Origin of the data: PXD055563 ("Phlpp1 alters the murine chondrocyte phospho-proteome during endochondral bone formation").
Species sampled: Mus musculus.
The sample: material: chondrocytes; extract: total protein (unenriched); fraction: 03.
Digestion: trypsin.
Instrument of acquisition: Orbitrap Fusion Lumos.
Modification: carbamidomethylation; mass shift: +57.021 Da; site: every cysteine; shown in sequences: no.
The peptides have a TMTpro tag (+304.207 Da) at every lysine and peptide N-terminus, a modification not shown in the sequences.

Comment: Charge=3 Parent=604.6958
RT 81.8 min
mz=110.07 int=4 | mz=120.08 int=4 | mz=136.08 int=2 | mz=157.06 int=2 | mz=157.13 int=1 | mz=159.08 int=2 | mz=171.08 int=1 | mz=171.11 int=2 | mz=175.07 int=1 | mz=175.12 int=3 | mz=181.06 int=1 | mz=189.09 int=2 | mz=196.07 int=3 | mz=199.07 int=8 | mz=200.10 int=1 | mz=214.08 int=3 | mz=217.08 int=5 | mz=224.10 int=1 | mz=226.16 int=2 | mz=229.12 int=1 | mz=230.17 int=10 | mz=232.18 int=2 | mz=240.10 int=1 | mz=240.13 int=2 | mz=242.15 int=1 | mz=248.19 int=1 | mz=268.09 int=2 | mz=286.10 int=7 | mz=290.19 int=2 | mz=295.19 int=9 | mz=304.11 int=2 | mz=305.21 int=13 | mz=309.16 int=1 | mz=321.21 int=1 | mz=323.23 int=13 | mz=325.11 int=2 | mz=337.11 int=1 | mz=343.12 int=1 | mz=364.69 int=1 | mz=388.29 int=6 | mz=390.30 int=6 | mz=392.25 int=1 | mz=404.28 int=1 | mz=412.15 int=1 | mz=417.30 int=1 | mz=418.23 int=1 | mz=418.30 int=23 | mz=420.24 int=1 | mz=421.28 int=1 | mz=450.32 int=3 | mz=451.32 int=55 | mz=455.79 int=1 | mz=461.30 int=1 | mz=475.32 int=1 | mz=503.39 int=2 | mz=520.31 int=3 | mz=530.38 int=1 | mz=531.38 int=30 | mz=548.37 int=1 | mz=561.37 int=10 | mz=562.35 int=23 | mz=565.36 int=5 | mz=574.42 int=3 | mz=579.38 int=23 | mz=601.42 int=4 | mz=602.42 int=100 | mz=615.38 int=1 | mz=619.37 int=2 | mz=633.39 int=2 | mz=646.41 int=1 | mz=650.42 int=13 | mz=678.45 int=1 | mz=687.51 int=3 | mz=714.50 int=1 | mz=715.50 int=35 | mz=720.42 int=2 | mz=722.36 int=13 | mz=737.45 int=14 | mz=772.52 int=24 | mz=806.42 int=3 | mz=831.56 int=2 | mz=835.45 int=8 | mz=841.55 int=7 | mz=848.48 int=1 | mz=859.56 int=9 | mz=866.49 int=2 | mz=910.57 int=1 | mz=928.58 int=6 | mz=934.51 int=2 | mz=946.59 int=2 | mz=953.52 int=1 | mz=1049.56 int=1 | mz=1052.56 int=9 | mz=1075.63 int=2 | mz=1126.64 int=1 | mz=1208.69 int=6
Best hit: LIAIGSSESAQK
Confidence: firm
Modifications: only the fixed ones; Monoisotopic mass: 1811.0650 Da; Error: +0.3 ppm; Bonds covered: 11 of 11; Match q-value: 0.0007; Source protein: N(G),N(G)-dimethylarginine dimethylaminohydrolase 1 (Ddah1, Q9CWS0); Location: 185-196; Neutral mass: 1811.066 Da; Termini: one end was not made by the enzyme; Order taken from the database: none
Annotated peaks:
| m/z | ion |
|---|---|
| 602.42 | b3 |
| 451.32 | y1 |
| 715.50 | b4 |
| 531.38 | b2 |
| 772.52 | b5 |
| 579.38 | y2 |
| 418.30 | b1 |
| 562.35 | y2-NH3 |
| 737.45 | y4 |
| 650.42 | y3 |
| 305.21 | intact tag |
| 561.37 | y2-H2O |
| 859.56 | b6 |
| 199.07 | int SE-H2O |
| 286.10 | int SSE-H2O |
| 841.55 | b6-H2O |
| 390.30 | a1 |
| 928.58 | b7-H2O |
| 217.08 | int SE |
| 687.51 | a4 |
| 574.42 | a3 |
| 157.06 | int SS-H2O |
| 189.09 | int SE-CO |
| 831.56 | a6 |
| 946.59 | b7 |
| 866.49 | y5 |
| 503.39 | a2 |
| 159.08 | int SA |
| 720.42 | y4-NH3 |
| 633.39 | y3-NH3 |
| 290.19 | y2++ |
| 304.11 | int SSE |
| 171.11 | int IG |
| 1075.63 | b8 |
| 226.16 | y1++ |
| 953.52 | y6 |
| 200.10 | int AQ |
| 848.48 | y5-H2O |
| 175.07 | int SS |
| 242.15 | int AIG |